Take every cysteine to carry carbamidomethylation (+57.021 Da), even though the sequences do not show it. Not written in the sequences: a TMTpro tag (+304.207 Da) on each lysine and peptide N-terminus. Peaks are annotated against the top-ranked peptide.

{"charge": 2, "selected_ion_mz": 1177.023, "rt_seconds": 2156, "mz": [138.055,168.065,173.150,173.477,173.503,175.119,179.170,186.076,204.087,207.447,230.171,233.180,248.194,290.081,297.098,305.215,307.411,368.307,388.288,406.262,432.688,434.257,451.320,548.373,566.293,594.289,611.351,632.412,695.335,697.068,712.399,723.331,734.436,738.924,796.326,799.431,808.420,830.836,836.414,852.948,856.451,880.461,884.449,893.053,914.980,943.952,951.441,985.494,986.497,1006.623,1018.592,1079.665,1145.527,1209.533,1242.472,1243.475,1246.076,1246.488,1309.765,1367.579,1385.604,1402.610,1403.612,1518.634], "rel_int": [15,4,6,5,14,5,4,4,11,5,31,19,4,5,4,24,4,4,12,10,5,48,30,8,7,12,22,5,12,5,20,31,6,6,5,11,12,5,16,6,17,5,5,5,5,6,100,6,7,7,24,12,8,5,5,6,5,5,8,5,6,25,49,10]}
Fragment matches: 451.320 -> y1; 611.351 -> y2; 712.399 -> y3; 799.431 -> y4; 856.451 -> y5; 985.494 -> y6; 1145.527 -> y7; 1402.610 -> y9; 434.257 -> b1; 594.289 -> b2; 723.331 -> b3; 836.414 -> b4; 951.441 -> b5; 406.262 -> a1; 566.293 -> a2; 695.335 -> a3; 808.420 -> a4; 290.081 -> CE internal; 305.215 -> whole tag; 986.497 -> y6+i
First choice: ECELDPCCEGSTCK
Estimated confidence: 0.99
Mods: only the fixed ones
Chemical formula: C81[13C]14H155N21[15N]4O35S4
Calculated mass: 2352.0351 Da
Explained intensity: 53%
Bonds covered: 12 of 13
Observed mass: 2352.031 Da

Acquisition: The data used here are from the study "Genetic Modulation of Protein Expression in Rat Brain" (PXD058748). The sample was obtained from Rattus norvegicus. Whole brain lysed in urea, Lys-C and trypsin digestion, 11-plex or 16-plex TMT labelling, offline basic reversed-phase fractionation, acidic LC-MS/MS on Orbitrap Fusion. Sample details: material: whole brain. Digested with trypsin. Data were collected with HCD fragmentation on Orbitrap Fusion.